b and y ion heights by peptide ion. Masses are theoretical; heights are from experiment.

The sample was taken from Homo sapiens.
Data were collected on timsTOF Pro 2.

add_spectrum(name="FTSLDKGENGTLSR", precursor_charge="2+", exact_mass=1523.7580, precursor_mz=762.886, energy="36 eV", msms=[(336.1554, 48, "b3"), (449.2395, 12, "b4"), (533.3042, 92, "y5"), (564.2664, 13, "b5"), (647.3471, 100, "y6"), (833.4112, 33, "y8"), (961.5062, 78, "y9"), (1076.5331, 31, "y10")])

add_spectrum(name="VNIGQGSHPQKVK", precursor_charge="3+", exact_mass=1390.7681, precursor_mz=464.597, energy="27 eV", msms=[(300.1974, 29, "y5++"), (374.2762, 38, "y3"), (502.3347, 17, "y4"), (504.7829, 37, "y9++"), (533.2936, 100, "y10++"), (573.8044, 7, "b11++"), (589.8356, 21, "y11++"), (599.3875, 37, "y5"), (646.8571, 7, "y12++"), (736.4464, 18, "y6"), (880.4999, 19, "y8"), (1008.5585, 33, "y9"), (1065.5800, 20, "y10"), (1146.6014, 7, "b11")])

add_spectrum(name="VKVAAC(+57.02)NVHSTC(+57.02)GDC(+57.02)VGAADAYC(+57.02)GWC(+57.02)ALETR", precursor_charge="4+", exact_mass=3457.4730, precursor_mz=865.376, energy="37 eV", msms=[(405.2092, 75, "y3"), (468.2238, 79, "y7++"), (518.2933, 48, "y4"), (576.7499, 38, "y9++"), (589.3304, 21, "y5"), (693.8001, 96, "y11++"), (749.3610, 96, "y6"), (750.3401, 20, "b14++"), (830.3555, 59, "b15++"), (879.8896, 86, "b16++"), (908.4004, 61, "b17++"), (935.4404, 18, "y7"), (943.9189, 59, "b18++"), (992.4619, 48, "y8"), (1036.9509, 100, "b20++"), (1037.9244, 96, "y18++"), (1066.5463, 64, "b10"), (1072.4695, 68, "b21++"), (1152.4924, 84, "y9"), (1234.0165, 73, "b23++"), (1262.5272, 41, "b24++"), (1386.5929, 18, "y11"), (1572.6570, 57, "y13")])

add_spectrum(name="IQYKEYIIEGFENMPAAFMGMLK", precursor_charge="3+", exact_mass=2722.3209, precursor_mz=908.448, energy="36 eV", msms=[(242.1499, 27, "b2"), (260.1969, 22, "y2"), (391.2374, 33, "y3"), (405.2133, 8, "b3"), (413.2107, 15, "b6++"), (448.2588, 24, "y4"), (469.7527, 4, "b7++"), (483.2510, 39, "y9++"), (526.2947, 15, "b8++"), (533.3082, 9, "b4"), (548.7712, 44, "y10++"), (579.2993, 12, "y5"), (590.8160, 12, "b9++"), (605.7927, 9, "y11++"), (619.3268, 34, "b10++"), (662.3508, 33, "b5"), (692.8610, 23, "b11++"), (726.3677, 23, "y6"), (743.8482, 4, "y13++"), (757.3823, 33, "b12++"), (797.4048, 5, "y7"), (814.4037, 23, "b13++"), (825.4141, 10, "b6"), (836.8802, 21, "y15++"), (868.4420, 4, "y8"), (879.9240, 26, "b14++"), (928.4504, 15, "b15++"), (938.4982, 27, "b7"), (963.9689, 4, "b16++"), (965.4947, 100, "y9"), (1031.4960, 4, "y18++"), (1051.5823, 16, "b8"), (1096.5352, 8, "y10"), (1167.0527, 5, "b20++"), (1180.6249, 24, "b9"), (1210.5781, 23, "y11"), (1237.6464, 16, "b10"), (1339.6207, 8, "y12"), (1384.7147, 18, "b11"), (1486.6891, 11, "y13"), (1513.7573, 7, "b12"), (1543.7106, 3, "y14")])

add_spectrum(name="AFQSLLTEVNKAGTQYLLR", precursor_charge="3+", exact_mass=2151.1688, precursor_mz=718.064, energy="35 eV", msms=[(347.1714, 19, "b3"), (434.2034, 50, "b4"), (525.3087, 26, "y9++"), (547.2875, 28, "b5"), (564.3504, 15, "y4"), (582.3302, 32, "y10++"), (631.8644, 39, "y11++"), (660.3715, 19, "b6"), (692.4090, 18, "y5"), (696.3857, 32, "y12++"), (746.9095, 55, "y13++"), (793.4567, 47, "y6"), (803.4516, 74, "y14++"), (850.4781, 62, "y7"), (859.9936, 16, "y15++"), (876.4518, 26, "b16++"), (903.5096, 100, "y16++"), (921.5153, 38, "y8"), (967.5389, 18, "y17++"), (1049.6102, 57, "y9"), (1163.6531, 16, "y10"), (1262.7216, 31, "y11"), (1492.8118, 8, "y13"), (1605.8959, 8, "y14")])

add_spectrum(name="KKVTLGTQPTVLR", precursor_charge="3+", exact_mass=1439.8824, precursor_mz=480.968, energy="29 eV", msms=[(257.1972, 25, "b2"), (288.2030, 25, "y2"), (357.2189, 55, "y6++"), (387.2714, 59, "y3"), (428.7662, 42, "b8++"), (488.3191, 32, "y4"), (570.3973, 39, "b5"), (585.3719, 100, "y5"), (627.4188, 42, "b6"), (713.4305, 8, "y6"), (728.4665, 8, "b7"), (1085.6313, 46, "y10")])

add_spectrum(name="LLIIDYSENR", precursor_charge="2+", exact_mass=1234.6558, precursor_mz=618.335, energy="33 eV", msms=[(227.1754, 37, "b2"), (289.1619, 22, "y2"), (340.2595, 55, "b3"), (418.2045, 42, "y3"), (505.2365, 13, "y4"), (668.2998, 77, "y5"), (731.4338, 32, "b6"), (783.3268, 100, "y6"), (896.4108, 49, "y7"), (1009.4949, 35, "y8"), (1122.5790, 12, "y9")])

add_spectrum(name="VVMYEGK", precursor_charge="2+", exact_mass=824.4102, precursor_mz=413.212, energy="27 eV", msms=[(204.1343, 36, "y2"), (333.1768, 34, "y3"), (496.2402, 66, "y4"), (627.2807, 100, "y5"), (726.3491, 34, "y6")])

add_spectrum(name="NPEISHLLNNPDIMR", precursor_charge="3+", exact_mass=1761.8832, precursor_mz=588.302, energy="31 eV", msms=[(419.2435, 31, "y3"), (452.7480, 26, "b8++"), (454.2296, 10, "b4"), (486.7502, 20, "y8++"), (534.2704, 16, "y4"), (631.3232, 100, "y5"), (655.3377, 11, "y11++"), (711.8798, 21, "y12++"), (745.3661, 33, "y6"), (791.4046, 11, "b7"), (859.4091, 45, "y7"), (904.4887, 27, "b8"), (972.4931, 11, "y8"), (1018.5316, 14, "b9"), (1085.5771, 18, "y9"), (1132.5746, 14, "b10")])

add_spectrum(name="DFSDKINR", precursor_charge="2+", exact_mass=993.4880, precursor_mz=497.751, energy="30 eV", msms=[(289.1619, 39, "y2"), (402.2459, 45, "y3"), (530.3409, 70, "y4"), (645.3679, 77, "y5"), (732.3999, 100, "y6"), (820.3835, 17, "b7"), (879.4683, 19, "y7")])

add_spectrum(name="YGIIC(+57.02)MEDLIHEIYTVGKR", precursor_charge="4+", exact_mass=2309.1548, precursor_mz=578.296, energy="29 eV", msms=[(221.0921, 29, "b2"), (303.2139, 6, "y2"), (334.1761, 41, "b3"), (360.2354, 70, "y3"), (362.2110, 21, "y6++"), (447.2602, 11, "b4"), (459.3038, 37, "y4"), (483.2744, 6, "y8++"), (551.8038, 90, "y9++"), (560.3515, 50, "y5"), (607.2908, 12, "b5"), (608.3458, 30, "y10++"), (664.8879, 26, "y11++"), (673.3176, 7, "b11++"), (722.4014, 22, "y12++"), (723.4148, 100, "y6"), (737.8389, 16, "b12++"), (738.3314, 3, "b6"), (786.9227, 23, "y13++"), (836.4988, 61, "y7"), (852.4429, 34, "y14++"), (867.3739, 14, "b7"), (932.4583, 25, "y15++"), (965.5414, 13, "y8"), (982.4009, 8, "b8"), (989.0002, 11, "y16++"), (1102.6003, 26, "y9"), (1215.6844, 27, "y10"), (1443.7954, 7, "y12")])

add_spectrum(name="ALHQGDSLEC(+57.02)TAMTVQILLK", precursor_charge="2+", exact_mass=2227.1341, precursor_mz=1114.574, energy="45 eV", msms=[(322.1874, 54, "b3"), (486.3650, 85, "y4"), (507.2674, 27, "b5"), (614.4236, 42, "y5"), (622.2944, 50, "b6"), (709.3264, 67, "b7"), (814.5397, 100, "y7"), (822.4105, 96, "b8"), (945.5801, 52, "y8"), (951.4531, 50, "b9"), (1016.6172, 21, "y9"), (1111.4836, 40, "b10"), (1117.6649, 19, "y10")])

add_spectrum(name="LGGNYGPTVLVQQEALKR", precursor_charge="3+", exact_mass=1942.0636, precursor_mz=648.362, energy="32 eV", msms=[(303.2139, 21, "y2"), (342.1772, 66, "b4"), (416.2980, 15, "y3"), (436.7511, 26, "y7++"), (486.2853, 32, "y8++"), (487.3351, 36, "y4"), (505.2405, 29, "b5"), (542.8273, 34, "y9++"), (592.3615, 44, "y10++"), (616.3777, 100, "y5"), (691.4117, 90, "y12++"), (719.9225, 92, "y13++"), (744.4363, 27, "y6"), (760.3624, 23, "b8"), (801.4541, 97, "y14++"), (859.4308, 10, "b9"), (872.4948, 73, "y7"), (886.9863, 10, "y16++"), (915.4971, 55, "y17++"), (971.5632, 95, "y8"), (1084.6473, 47, "y9"), (1183.7157, 62, "y10"), (1199.6418, 16, "b12"), (1284.7634, 50, "y11"), (1381.8162, 62, "y12"), (1438.8376, 33, "y13")])